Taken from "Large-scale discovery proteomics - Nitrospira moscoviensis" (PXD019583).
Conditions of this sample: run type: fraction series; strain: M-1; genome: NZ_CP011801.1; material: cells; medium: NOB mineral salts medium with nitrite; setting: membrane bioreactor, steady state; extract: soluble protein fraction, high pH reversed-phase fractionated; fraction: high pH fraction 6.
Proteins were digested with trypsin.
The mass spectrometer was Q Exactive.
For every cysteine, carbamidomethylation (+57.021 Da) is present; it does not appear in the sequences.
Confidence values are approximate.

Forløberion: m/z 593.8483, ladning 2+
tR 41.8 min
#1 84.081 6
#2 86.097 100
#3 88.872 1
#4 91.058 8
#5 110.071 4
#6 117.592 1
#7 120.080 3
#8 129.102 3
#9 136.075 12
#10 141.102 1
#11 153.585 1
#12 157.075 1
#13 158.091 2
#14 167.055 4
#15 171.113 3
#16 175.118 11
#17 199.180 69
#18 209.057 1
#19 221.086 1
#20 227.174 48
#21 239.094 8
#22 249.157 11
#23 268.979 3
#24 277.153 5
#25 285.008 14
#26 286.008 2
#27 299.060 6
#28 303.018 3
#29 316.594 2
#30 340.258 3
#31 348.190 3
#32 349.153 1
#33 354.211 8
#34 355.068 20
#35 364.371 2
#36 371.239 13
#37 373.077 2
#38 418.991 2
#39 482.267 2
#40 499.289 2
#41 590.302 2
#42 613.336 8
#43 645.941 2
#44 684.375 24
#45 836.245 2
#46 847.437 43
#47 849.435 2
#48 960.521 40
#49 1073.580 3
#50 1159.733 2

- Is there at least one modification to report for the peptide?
  No, nothing to report.

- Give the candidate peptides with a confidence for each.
  IIIYANQPVR (prob. 99%)

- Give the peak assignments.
  86.097 = imm(L/I); 199.180 = a2; 227.174 = b2; 847.437 = y7; 960.521 = y8; 684.375 = y6; 371.239 = y3; 136.075 = imm(Y); 249.157 = int IY-28; 175.118 = y1; 354.211 = y3-17; 613.336 = y5; 277.153 = int IY; 340.258 = b3; 348.190 = int IYA; 482.267 = y4-17; 158.091 = y1-17

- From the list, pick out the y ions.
  y1, y3, y5, y6, y7 and y8.